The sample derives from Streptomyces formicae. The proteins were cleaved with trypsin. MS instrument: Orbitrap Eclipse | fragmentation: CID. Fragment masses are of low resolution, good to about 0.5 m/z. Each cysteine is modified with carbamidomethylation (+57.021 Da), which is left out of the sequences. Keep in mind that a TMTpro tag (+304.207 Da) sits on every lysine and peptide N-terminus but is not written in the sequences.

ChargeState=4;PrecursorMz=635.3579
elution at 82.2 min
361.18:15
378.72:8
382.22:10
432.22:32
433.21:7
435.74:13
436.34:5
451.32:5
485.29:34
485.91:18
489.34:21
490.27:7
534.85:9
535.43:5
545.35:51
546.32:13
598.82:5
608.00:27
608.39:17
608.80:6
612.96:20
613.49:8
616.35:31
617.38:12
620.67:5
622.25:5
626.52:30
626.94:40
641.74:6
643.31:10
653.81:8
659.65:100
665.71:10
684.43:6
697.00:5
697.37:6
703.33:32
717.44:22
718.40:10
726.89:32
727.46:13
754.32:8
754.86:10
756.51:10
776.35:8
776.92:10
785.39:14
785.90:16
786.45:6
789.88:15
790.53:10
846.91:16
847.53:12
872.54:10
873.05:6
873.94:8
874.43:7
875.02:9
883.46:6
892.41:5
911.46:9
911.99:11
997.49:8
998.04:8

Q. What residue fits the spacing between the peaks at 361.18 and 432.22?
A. Taking the difference yields 71.04, in agreement with alanine (A), residue mass 71.04.

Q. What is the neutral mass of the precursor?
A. In daltons, 2537.402, from (m/z − 1.00728) × 4.

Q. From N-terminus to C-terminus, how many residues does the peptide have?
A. The peptide is 21 residues long.

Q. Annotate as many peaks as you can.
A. 361.18 = y2; 432.22 = y3; 545.35 = y4; 616.35 = y5; 717.44 = y6; 785.90 = y14²⁺; 489.34 = b2; 643.31 = b4; 756.51 = b5; 612.96 = b9²⁺; 697.00 = b11²⁺; 789.88 = b13²⁺; 846.91 = b14²⁺; 911.99 = b15²⁺; 997.49 = b17²⁺; 433.21 = y3+i; 490.27 = b2+i; 546.32 = y4+i; 617.38 = y5+i; 718.40 = y6+i

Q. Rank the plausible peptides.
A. AIPGLNVVRPADANETAIAWR
Chance of being right: 99%

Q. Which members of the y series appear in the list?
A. y2, y3, y4, y5, y6 and y14.